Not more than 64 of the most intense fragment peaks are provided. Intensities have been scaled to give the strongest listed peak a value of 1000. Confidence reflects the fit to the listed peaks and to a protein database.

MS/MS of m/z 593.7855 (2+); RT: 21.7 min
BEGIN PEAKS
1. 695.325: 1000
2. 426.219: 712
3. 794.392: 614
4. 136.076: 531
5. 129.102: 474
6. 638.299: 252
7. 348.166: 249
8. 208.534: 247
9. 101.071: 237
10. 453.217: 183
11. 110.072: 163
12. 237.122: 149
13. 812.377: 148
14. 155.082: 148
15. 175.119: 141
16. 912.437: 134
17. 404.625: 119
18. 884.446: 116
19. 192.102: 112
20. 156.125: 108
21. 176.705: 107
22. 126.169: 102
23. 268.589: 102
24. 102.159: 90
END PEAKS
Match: YTQVGPDHNR (99%)
Mods: none | Chemical formula: C50H75N17O17 | Theoretical neutral mass: 1185.5527 Da | Protein match: ATP-dependent RNA helicase A (DHX9, Q08211) | Protein positions: 200-209 | Taxon: Homo sapiens | Precursor neutral mass: 1185.556 Da | Residues the ladder does not order: Y1-Q3, P6-D7, H8-N9
Explained peaks: 101.071: imm. Q | 110.072: imm. H | 136.076: imm. Y | 155.082: int. GP | 175.119: y1 | 237.122: a2 | 348.166: y6 2+ | 426.219: y3 | 453.217: y8-NH3 2+ | 638.299: y5 | 695.325: y6 | 794.392: y7

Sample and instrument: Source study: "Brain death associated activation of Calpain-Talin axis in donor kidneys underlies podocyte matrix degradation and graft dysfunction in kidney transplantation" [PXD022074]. The sample material stems from Homo sapiens. The sample: run type: fraction series; material: kidney cortex biopsy, pooled; fraction: gel slice 04. The protease here was trypsin. The experiment used Q Exactive HF as its mass spectrometer.